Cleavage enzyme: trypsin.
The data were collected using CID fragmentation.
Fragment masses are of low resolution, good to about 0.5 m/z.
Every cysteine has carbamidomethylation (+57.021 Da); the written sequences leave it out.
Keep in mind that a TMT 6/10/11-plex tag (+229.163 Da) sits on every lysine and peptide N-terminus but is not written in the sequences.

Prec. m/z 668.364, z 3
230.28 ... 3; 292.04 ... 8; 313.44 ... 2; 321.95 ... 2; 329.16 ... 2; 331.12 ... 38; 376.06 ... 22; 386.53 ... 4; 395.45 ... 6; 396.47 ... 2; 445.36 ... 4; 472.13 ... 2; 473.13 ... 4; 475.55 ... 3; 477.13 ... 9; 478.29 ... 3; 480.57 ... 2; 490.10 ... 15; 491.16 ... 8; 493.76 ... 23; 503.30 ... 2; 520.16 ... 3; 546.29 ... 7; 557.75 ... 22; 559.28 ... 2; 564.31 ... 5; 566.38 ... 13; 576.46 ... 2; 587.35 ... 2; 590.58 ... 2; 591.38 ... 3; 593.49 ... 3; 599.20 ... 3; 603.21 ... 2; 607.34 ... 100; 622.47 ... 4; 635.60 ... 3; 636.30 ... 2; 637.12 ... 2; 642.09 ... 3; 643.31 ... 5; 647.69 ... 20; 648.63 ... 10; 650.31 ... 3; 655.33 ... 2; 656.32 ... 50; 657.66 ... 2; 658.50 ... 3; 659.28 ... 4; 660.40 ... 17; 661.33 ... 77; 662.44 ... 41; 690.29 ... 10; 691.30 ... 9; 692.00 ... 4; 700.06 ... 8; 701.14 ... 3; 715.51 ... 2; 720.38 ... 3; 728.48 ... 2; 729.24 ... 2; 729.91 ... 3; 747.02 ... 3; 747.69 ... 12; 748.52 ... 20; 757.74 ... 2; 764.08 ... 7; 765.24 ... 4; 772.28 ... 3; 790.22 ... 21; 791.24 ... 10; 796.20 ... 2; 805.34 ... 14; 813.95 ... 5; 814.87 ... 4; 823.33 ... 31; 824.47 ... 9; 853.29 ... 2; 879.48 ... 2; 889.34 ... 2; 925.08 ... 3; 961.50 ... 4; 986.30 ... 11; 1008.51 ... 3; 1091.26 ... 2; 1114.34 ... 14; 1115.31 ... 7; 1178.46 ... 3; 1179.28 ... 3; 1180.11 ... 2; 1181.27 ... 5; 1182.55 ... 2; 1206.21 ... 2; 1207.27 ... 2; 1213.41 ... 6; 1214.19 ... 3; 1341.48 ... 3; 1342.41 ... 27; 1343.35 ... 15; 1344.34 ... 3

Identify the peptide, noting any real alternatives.
ELSTYYQVEPSTK 0.99

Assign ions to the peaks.
| m/z | ion |
|---|---|
| 331.12 | a1 or y4^2 |
| 376.06 | y1 |
| 472.13 | b2 |
| 477.13 | y2 |
| 478.29 | y2 M+1 |
| 493.76 | b6^2 |
| 557.75 | b7^2 |
| 559.28 | b3 |
| 564.31 | y3 |
| 607.34 | b8^2 |
| 660.40 | b4 |
| 661.33 | y4 |
| 772.28 | y5-18 |
| 790.22 | y5 |
| 791.24 | y5 M+1 |
| 805.34 | b5-18 or b12-18^2 |
| 823.33 | b5 or y12^2 |
| 889.34 | y6 |
| 986.30 | b6 |
| 1114.34 | b7 |
| 1115.31 | b7 M+1 |
| 1213.41 | b8 |
| 1342.41 | b9 |
| 1343.35 | b9 M+1 |

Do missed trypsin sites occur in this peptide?
No, none.